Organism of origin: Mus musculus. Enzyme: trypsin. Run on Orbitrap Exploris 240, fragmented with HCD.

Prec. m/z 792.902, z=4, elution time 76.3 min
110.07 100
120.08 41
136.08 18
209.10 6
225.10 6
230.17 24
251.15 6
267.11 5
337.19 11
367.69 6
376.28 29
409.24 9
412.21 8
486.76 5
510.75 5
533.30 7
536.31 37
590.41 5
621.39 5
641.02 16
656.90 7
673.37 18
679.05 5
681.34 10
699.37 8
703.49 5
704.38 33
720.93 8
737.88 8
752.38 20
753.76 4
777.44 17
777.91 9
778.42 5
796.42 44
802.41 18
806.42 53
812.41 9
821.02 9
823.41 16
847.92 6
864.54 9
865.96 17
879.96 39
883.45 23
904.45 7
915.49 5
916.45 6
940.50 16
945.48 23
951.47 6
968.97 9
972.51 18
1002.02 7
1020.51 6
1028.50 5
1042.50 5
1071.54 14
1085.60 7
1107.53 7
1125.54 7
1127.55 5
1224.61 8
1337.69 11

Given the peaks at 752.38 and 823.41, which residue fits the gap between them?
The gap equals 71.03 and corresponds to alanine (A), which has a residue mass of 71.04.

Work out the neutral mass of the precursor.
Computed: 3167.579 Da. Method: (m/z − 1.00728) × 4.

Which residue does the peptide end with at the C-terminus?
Lysine, K.

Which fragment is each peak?
y1+ 376.28, y2+ 536.31, y3+ 673.37, y3++ 337.19, y4+ 802.41, y5+ 915.49, y6+ 972.51, y6++ 486.76, y7+ 1085.60, y11++ 812.41, y12++ 847.92, y13++ 916.45, b5+ 681.34, b6+ 752.38, b7+ 823.41, b8+ 951.47, b10+ 1125.54, b11+ 1224.61, b12+ 1337.69, b13++ 737.88, b16++ 904.45, b17++ 968.97, b18++ 1042.50, b20++ 1127.55, b10-H2O+ 1107.53, internal HA 209.10, internal LH 251.15, internal EH 267.11, imm H 110.07, imm F 120.08, imm Y 136.08, tag ion 230.17

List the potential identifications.
[TMT6plex]-YSGGSAAQSSVLHAFDEFLGIEHC[Carbamidomethyl]K[TMT6plex]
Match probability: 0.99

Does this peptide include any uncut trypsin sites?
None were missed.

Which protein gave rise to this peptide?
Indoleamine 2,3-dioxygenase 2 (Ido2, Q8R0V5), residues 263 to 287.

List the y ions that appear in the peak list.
y1, y2, y3, y4, y5, y6, y7, y11, y12 and y13.

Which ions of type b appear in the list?
b5, b6, b7, b8, b10, b11, b12, b13, b16, b17, b18 and b20.